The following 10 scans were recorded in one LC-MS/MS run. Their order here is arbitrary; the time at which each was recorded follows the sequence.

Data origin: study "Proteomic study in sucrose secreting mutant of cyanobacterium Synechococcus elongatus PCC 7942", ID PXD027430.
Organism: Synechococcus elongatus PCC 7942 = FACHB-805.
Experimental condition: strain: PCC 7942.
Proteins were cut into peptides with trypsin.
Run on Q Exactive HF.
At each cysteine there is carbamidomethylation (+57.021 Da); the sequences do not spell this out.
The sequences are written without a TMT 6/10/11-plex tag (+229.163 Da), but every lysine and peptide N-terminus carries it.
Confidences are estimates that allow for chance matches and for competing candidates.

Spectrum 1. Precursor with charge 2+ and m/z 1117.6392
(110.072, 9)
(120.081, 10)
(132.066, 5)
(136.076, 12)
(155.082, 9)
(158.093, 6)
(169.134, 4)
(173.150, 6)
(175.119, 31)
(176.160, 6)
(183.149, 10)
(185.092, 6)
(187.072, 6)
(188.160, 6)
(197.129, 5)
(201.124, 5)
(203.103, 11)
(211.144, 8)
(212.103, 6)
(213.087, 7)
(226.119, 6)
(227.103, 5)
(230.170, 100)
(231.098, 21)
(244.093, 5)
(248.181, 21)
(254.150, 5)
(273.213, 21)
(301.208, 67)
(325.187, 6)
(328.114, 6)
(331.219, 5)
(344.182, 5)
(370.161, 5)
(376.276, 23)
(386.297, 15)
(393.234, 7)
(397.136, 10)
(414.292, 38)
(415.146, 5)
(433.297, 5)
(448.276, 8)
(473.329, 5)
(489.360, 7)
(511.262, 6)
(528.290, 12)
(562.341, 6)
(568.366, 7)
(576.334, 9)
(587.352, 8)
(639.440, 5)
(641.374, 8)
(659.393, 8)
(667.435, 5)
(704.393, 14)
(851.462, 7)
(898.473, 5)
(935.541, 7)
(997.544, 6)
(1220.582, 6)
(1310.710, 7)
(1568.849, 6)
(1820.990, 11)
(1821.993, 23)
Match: ALPGVASVAIEVGAEIPQQR
Posterior probability: 99%
Other contenders: nothing close
Assigned peaks: 158.09 (y1-NH3); 175.12 (y1); 230.17 (intact tag); 254.15 (int(PGV)); 273.21 (a1); 301.21 (b1); 325.19 (int(PGVA)); 386.30 (a2); 414.29 (b2); 511.26 (y4-NH3); 528.29 (y4); 568.37 (b4); 639.44 (a5); 641.37 (y5); 667.44 (b5); 898.47 (y8); 997.54 (y9); 1310.71 (y12); 1820.99 (y18); 1821.99 (y18 13C)
RT (min): 83.1

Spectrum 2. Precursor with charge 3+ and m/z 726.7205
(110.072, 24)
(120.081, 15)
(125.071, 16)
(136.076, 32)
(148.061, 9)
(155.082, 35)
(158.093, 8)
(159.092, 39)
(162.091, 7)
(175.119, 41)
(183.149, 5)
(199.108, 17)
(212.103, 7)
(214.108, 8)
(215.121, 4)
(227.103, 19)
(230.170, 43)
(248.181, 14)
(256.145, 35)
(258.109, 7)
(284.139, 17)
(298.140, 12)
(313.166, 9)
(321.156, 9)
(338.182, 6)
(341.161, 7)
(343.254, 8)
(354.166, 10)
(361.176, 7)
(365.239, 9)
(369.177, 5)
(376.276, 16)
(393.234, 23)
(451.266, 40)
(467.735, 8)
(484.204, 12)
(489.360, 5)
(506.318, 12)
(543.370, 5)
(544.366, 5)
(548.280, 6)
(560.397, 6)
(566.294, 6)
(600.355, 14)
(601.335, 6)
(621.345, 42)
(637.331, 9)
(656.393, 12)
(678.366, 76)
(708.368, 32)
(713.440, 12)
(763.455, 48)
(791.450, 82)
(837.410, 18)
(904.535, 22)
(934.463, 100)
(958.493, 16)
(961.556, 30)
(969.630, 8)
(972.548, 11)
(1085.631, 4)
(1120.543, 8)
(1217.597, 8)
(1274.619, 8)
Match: YLDGLIGPWPEAADLYR
Posterior probability: 99%
Other contenders: nothing close
Assigned peaks: 136.08 (imm Y); 155.08 (int(GP)); 158.09 (y1-NH3); 159.09 (imm W); 175.12 (y1); 199.11 (int(PE-CO)); 227.10 (int(PE)); 230.17 (intact tag); 256.15 (int(PW-CO)); 258.11 (int(AAD)); 284.14 (int(PW)); 298.14 (int(PEA)); 321.16 (y2-NH3); 338.18 (y2); 341.16 (int(GPW)); 365.24 (a1); 369.18 (int(PEAA)); 393.23 (b1); 451.27 (y3); 467.74 (y8^2); 484.20 (int(PEAAD)); 506.32 (b2); 548.28 (y4-H2O); 566.29 (y4); 621.35 (b3); 637.33 (y5); 678.37 (b4); 708.37 (y6); 763.46 (a5); 791.45 (b5); 837.41 (y7); 904.54 (b6); 934.46 (y8); 961.56 (b7); 1120.54 (y9); 1217.60 (y10); 1274.62 (y11)
RT (min): 97.3

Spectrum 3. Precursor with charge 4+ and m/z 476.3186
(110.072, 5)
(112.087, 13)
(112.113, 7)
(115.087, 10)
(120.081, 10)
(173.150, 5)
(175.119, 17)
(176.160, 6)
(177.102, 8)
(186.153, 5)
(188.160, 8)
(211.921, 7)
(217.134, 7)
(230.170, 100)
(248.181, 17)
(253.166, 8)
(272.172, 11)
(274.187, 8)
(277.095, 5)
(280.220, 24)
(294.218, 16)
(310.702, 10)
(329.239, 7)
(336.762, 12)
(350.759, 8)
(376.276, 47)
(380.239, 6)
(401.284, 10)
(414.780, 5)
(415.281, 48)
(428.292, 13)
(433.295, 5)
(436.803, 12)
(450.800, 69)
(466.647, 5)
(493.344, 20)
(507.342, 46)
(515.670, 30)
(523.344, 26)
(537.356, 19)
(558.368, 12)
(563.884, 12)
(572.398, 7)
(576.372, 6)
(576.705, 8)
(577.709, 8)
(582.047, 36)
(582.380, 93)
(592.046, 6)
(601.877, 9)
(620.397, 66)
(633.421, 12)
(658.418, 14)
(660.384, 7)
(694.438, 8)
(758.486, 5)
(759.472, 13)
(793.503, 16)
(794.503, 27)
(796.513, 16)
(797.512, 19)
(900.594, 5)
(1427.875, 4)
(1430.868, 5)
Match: KIEAIIRPFK
Posterior probability: 99%
Other contenders: nothing close
Assigned peaks: 112.09 (imm R-NH3); 120.08 (imm F); 230.17 (intact tag); 294.22 (b1^2); 310.70 (y3^2); 350.76 (b2^2); 376.28 (y1); 380.24 (y4-NH3^2); 415.28 (b3^2); 428.29 (b7^3); 450.80 (b4^2); 507.34 (b5^2); 523.34 (y2); 537.36 (y7^2); 563.88 (b6^2); 601.88 (y8^2); 620.40 (y3); 633.42 (b7-NH3^2); 658.42 (y9^2); 758.49 (y4-H2O); 759.47 (y4-NH3); 900.59 (b4)
RT (min): 51.2

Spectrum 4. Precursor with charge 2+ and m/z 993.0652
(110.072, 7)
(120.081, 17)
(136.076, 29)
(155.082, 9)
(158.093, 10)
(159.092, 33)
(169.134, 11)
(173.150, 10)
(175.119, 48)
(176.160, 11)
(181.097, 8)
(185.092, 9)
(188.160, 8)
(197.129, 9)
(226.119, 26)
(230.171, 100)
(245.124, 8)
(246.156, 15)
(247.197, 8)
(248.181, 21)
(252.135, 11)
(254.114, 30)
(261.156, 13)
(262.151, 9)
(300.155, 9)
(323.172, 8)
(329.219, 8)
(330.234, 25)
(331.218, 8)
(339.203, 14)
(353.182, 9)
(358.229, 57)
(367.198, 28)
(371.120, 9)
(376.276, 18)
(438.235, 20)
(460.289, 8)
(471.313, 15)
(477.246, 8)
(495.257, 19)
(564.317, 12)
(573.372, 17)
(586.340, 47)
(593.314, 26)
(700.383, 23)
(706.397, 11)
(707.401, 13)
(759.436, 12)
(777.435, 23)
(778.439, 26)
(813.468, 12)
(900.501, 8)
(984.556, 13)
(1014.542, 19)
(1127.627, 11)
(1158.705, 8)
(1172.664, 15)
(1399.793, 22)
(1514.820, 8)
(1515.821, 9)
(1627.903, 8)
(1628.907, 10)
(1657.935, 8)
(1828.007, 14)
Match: QLDNLSNLVGEIVVSR
Posterior probability: 99%
Other contenders: nothing close
Assigned peaks: 158.09 (y1-NH3); 175.12 (y1); 230.17 (intact tag); 245.12 (y2-NH3); 262.15 (y2); 300.16 (int(GEI)); 330.23 (a1); 358.23 (b1); 460.29 (y4); 471.31 (b2); 573.37 (y5); 586.34 (b3); 700.38 (b4); 759.44 (y7); 813.47 (b5); 900.50 (b6); 984.56 (precursor-NH3^2); 1014.54 (b7); 1127.63 (b8); 1172.66 (y11); 1399.79 (y13); 1514.82 (y14); 1515.82 (y14 13C); 1627.90 (y15); 1628.91 (y15 13C)
RT (min): 90.0

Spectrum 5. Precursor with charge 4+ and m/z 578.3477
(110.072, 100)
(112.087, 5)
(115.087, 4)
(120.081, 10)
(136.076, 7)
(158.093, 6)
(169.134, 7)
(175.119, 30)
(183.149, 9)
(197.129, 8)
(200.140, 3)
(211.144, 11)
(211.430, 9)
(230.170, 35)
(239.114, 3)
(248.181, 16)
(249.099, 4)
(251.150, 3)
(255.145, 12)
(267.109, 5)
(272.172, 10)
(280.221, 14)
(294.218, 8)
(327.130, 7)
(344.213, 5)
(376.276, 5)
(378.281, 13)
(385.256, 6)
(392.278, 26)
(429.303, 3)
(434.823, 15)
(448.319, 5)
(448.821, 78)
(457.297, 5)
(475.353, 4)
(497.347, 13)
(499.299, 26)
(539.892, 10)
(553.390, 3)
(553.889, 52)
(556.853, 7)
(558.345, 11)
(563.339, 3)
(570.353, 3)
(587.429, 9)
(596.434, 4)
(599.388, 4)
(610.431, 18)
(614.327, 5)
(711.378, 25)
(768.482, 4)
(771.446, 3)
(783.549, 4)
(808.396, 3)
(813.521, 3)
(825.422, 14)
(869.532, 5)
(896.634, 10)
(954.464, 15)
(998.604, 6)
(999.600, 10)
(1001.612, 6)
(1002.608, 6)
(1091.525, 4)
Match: KPVIPLLHENPDNLPR
Posterior probability: 99%
Other contenders: nothing close
Assigned peaks: 110.07 (imm H); 112.09 (imm R-NH3); 158.09 (y1-NH3); 169.13 (int(PV-CO)); 175.12 (y1); 183.15 (int(IP-CO)); 197.13 (int(PV)); 211.14 (int(IP)); 230.17 (intact tag); 239.11 (int(HE-CO)); 249.10 (int(HE-H2O)); 251.15 (int(LH)); 255.15 (y2-NH3); 267.11 (int(HE)); 272.17 (y2); 294.22 (b1^2); 327.13 (int(NPD)); 385.26 (y3); 392.28 (b3^2); 448.82 (b4^2); 497.35 (b5^2); 499.30 (y4); 553.89 (b6^2); 587.43 (b1); 610.43 (b7^2); 614.33 (y5); 711.38 (y6); 783.55 (b3); 808.40 (y7-NH3); 825.42 (y7); 896.63 (b4); 954.46 (y8); 1091.53 (y9)
RT (min): 50.1

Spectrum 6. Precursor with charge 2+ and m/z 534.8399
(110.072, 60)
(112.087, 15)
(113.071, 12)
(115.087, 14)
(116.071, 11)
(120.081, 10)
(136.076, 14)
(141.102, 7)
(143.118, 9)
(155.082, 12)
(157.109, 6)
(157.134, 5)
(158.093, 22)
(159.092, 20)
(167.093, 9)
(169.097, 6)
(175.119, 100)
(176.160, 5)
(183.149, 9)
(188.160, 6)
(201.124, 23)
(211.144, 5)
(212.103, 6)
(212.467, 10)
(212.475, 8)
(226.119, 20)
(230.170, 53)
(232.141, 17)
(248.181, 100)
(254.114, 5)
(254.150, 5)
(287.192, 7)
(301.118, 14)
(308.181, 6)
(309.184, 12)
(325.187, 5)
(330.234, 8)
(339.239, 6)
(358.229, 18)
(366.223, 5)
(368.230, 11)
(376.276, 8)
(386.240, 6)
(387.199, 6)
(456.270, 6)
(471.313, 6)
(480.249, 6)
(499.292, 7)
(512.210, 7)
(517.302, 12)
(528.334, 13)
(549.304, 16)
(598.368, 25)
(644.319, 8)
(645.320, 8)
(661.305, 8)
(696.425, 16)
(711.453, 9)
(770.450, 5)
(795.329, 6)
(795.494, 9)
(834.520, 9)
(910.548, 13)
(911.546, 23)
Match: QIGPAVVR
Posterior probability: 99%
Other contenders: nothing close
Assigned peaks: 112.09 (imm R-NH3); 157.11 (y1-H2O); 158.09 (y1-NH3); 175.12 (y1); 226.12 (int(GPA)); 230.17 (intact tag); 325.19 (int(GPAV)); 330.23 (a1); 358.23 (b1); 471.31 (b2); 528.33 (b3); 598.37 (y6); 696.43 (b5); 711.45 (y7); 795.49 (b6)
RT (min): 31.9

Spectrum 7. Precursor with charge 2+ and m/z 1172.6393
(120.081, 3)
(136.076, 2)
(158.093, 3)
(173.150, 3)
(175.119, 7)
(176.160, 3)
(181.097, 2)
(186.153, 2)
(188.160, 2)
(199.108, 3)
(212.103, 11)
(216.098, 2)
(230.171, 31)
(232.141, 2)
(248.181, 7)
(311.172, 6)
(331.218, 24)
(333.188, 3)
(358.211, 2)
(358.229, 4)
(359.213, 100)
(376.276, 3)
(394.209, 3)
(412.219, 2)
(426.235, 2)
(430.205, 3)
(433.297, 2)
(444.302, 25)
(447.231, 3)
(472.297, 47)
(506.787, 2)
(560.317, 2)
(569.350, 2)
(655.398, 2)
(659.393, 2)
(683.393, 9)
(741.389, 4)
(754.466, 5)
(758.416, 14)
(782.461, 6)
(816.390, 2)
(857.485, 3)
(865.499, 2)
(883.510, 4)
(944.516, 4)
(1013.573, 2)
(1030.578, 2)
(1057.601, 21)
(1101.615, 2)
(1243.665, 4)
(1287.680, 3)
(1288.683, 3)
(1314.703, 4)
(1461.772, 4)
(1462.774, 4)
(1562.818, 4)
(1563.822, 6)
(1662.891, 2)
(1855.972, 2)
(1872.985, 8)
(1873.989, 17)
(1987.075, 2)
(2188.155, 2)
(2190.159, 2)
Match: EIPNVTFAADLSVPTINTGR
Posterior probability: 99%
Other contenders: nothing close
Assigned peaks: 120.08 (imm F); 158.09 (y1-NH3); 175.12 (y1); 181.10 (int(PT-H2O)); 199.11 (int(PT)); 212.10 (int(PN)); 216.10 (int(NT)); 230.17 (intact tag); 232.14 (y2); 311.17 (int(PNV)); 331.22 (a1); 333.19 (y3); 359.21 (b1); 412.22 (int(PNVT)); 426.24 (int(PTIN)); 430.21 (y4-NH3); 444.30 (a2); 447.23 (y4); 472.30 (b2); 560.32 (y5); 569.35 (b3); 655.40 (a4); 683.39 (b4); 741.39 (y7-NH3); 754.47 (a5); 758.42 (y7); 782.46 (b5); 857.49 (y8); 865.50 (b6-H2O); 883.51 (b6); 944.52 (y9); 1030.58 (b7); 1057.60 (y10); 1101.62 (b8); 1243.67 (y12); 1287.68 (b10); 1288.68 (b10 13C); 1314.70 (y13); 1461.77 (y14); 1462.77 (y14 13C); 1562.82 (y15); 1563.82 (y15 13C); 1855.97 (y18-NH3); 1872.99 (y18)
RT (min): 85.6

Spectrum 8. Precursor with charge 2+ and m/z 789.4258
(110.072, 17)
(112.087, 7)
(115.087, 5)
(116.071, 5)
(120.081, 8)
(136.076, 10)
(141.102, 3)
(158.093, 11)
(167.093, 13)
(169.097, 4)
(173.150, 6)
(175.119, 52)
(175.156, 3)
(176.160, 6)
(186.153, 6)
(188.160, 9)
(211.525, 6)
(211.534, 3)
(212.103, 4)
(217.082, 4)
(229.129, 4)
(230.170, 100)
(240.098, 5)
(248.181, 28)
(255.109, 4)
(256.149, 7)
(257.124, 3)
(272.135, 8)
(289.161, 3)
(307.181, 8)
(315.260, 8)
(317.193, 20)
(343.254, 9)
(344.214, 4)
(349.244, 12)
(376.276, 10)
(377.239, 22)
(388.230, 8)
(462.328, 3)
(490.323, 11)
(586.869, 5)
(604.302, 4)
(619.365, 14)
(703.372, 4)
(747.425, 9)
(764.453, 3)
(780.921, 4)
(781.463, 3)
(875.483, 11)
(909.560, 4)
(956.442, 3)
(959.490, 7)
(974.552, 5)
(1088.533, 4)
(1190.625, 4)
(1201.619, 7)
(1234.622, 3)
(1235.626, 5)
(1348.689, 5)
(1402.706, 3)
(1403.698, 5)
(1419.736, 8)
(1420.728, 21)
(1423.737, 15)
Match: FLEQQVSEVNR
Posterior probability: 99%
Other contenders: nothing close
Assigned peaks: 112.09 (imm R-NH3); 120.08 (imm F); 158.09 (y1-NH3); 175.12 (y1); 230.17 (intact tag); 272.14 (y2-NH3); 289.16 (y2); 349.24 (a1); 377.24 (b1); 388.23 (y3); 462.33 (a2); 490.32 (b2); 604.30 (y5); 619.37 (b3); 703.37 (y6); 747.43 (b4); 780.92 (precursor-NH3^2); 875.48 (b5); 959.49 (y8); 974.55 (b6); 1088.53 (y9); 1190.63 (b8); 1201.62 (y10)
RT (min): 48.0

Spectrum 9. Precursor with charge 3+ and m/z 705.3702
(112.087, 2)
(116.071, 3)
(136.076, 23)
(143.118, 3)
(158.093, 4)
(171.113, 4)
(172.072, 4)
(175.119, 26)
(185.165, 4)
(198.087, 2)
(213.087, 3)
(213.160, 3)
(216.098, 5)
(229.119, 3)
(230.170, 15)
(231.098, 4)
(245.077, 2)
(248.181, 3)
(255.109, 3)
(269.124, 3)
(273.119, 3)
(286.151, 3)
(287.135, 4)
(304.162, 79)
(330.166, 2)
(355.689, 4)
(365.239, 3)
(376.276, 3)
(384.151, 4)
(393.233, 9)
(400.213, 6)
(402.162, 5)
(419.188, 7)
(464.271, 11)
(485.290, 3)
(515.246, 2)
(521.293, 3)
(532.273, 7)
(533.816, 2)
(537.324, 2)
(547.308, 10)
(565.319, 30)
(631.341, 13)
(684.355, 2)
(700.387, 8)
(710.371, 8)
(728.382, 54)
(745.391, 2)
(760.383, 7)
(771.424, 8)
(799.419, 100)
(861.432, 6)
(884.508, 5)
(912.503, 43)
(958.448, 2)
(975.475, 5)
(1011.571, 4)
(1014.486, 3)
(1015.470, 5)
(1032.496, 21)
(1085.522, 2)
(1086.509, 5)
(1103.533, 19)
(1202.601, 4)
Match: YATYALVAGNTEVLDER
Posterior probability: 99%
Other contenders: nothing close
Assigned peaks: 112.09 (imm R-NH3); 136.08 (imm Y); 143.12 (int(VA-CO)); 158.09 (y1-NH3); 171.11 (int(VA)); 172.07 (int(GN)); 175.12 (y1); 185.17 (int(LV-CO)); 198.09 (int(NT-H2O)); 213.09 (int(TE-H2O)); 213.16 (int(LV)); 216.10 (int(NT)); 229.12 (int(EV)); 230.17 (intact tag); 231.10 (int(TE)); 245.08 (int(DE)); 255.11 (int(GNT-H2O)); 273.12 (int(GNT)); 286.15 (y2-H2O); 287.14 (y2-NH3); 304.16 (y2); 330.17 (int(TEV)); 365.24 (a1); 393.23 (b1); 402.16 (y3-NH3); 419.19 (y3); 464.27 (b2); 515.25 (y4-NH3); 532.27 (y4); 537.32 (a3); 547.31 (b3-H2O); 565.32 (b3); 631.34 (y5); 700.39 (a4); 710.37 (b4-H2O); 728.38 (b4); 760.38 (y6); 771.42 (a5); 799.42 (b5); 861.43 (y7); 884.51 (a6); 912.50 (b6); 958.45 (y8-NH3); 975.48 (y8); 1011.57 (b7); 1014.49 (y9-H2O); 1015.47 (y9-NH3); 1032.50 (y9); 1085.52 (y10-H2O); 1086.51 (y10-NH3); 1103.53 (y10); 1202.60 (y11)
RT (min): 69.3

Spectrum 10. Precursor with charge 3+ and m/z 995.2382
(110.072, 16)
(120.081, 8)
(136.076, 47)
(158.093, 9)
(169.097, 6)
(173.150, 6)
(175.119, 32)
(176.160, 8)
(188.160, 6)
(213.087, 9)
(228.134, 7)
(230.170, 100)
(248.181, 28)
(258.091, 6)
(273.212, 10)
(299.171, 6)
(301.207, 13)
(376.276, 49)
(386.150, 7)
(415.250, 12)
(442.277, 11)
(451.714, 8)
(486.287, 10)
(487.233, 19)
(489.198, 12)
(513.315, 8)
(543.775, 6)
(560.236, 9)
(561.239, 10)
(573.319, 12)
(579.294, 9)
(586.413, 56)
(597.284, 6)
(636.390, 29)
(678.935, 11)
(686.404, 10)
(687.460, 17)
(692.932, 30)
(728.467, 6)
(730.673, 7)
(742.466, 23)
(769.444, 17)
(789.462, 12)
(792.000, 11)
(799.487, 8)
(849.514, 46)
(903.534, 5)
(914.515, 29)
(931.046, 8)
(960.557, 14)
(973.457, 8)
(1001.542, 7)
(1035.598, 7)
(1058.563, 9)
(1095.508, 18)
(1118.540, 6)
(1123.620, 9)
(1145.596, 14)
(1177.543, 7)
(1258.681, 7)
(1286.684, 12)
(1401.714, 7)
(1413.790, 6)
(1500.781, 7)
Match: ANASLLDKIVVDYYGSETPLK
Posterior probability: 99%
Other contenders: nothing close
Assigned peaks: 136.08 (imm Y); 230.17 (intact tag); 273.21 (a1); 301.21 (b1); 376.28 (y1); 415.25 (b2); 486.29 (b3); 573.32 (b4); 586.41 (y3); 636.39 (b8^2); 686.40 (b5); 687.46 (y4); 692.93 (b9^2); 742.47 (b10^2); 792.00 (b11^2); 799.49 (b6); 849.51 (b12^2); 903.53 (y6); 914.52 (b7); 931.05 (b13^2); 960.56 (y7); 1035.60 (y14^2); 1123.62 (y8); 1286.68 (y9); 1401.71 (y10); 1500.78 (y11)
RT (min): 85.9